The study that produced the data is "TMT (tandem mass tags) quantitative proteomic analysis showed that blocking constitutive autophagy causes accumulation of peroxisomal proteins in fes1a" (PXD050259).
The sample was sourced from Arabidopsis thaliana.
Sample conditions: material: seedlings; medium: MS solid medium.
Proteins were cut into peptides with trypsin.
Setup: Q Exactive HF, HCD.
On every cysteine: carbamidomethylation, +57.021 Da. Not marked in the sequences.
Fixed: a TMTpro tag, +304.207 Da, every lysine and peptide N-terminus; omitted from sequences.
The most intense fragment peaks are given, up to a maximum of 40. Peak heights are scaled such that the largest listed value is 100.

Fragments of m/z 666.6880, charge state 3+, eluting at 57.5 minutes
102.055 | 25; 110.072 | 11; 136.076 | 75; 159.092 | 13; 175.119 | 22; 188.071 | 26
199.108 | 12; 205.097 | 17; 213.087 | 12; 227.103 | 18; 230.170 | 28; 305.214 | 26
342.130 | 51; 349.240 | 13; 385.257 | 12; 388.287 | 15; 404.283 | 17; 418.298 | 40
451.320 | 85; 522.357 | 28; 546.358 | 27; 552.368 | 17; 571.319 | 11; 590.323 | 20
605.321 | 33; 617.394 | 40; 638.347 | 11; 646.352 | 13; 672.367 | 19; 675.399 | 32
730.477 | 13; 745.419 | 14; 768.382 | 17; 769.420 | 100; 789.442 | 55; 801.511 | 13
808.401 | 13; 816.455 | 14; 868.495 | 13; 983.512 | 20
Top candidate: LQENPEDVPTGELPR
Match probability: 0.99
PTMs: only the fixed ones; Chemical formula: C80[13C]7H141N21[15N]2O30; Mass error: +1.6 ppm; Matched intensity: 44%; Cleavages seen: 11 of 14; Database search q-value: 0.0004; Observed mass: 1997.042 Da; Order not shown by the fragments: P5-E6, G11-E12, L13-P14
Peak labels:
- y1, 175.12
- y3, 385.26
- y5, 571.32
- y6, 672.37
- y7, 769.42
- y8, 868.50
- y9, 983.51
- b1, 418.30
- b2, 546.36
- b3, 675.40
- b4, 789.44
- PED internal, 342.13
- imm. E, 102.06
- cleaved tag, 305.21